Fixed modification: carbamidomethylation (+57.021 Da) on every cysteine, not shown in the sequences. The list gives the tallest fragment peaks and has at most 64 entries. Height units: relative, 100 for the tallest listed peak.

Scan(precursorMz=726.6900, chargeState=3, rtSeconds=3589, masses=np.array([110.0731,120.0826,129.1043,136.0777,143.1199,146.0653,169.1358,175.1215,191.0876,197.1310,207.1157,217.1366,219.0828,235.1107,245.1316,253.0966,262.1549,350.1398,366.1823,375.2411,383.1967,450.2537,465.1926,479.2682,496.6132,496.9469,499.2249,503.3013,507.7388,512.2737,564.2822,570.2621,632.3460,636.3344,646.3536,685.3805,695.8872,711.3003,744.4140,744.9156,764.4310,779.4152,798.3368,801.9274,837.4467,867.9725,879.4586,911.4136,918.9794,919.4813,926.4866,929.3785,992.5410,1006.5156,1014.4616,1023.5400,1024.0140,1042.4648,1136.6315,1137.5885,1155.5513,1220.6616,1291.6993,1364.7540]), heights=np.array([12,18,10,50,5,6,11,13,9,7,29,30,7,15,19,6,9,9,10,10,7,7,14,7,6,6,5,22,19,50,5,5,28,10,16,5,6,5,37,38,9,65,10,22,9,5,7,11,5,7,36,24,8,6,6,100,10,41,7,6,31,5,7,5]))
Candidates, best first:
* MSDTELHDLLPFFEQLSR (confidence 99%)
Explained intensity: 56%
Backbone bonds with an ion: 11 of 17
Source protein: Carboxy-terminal domain RNA polymerase II polypeptide A small phosphatase 1 (CTDSP1, Q9GZU7)
Position in protein: 229-246
Order taken from the database: M1-S2, D3-D8
Fragment ions: 175.1215 is y1 | 262.1549 is y2 | 375.2411 is y3 | 503.3013 is y4 | 632.3460 is y5 | 779.4152 is y6 | 926.4866 is y7 | 1023.5400 is y8 | 512.2737 is y8 2+ | 1136.6315 is y9 | 219.0828 is b2 | 929.3785 is b8 | 465.1926 is b8 2+ | 1042.4648 is b9 | 1155.5513 is b10 | 1006.5156 is y8-NH3 | 191.0876 is a2 | 217.1366 is int PF-CO | 245.1316 is int PF | 253.0966 is int HD | 366.1823 is int LHD | 479.2682 is int LHDL | 110.0731 is immonium H | 120.0826 is immonium F

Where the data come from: Sample: Homo sapiens. Fragmented using HCD.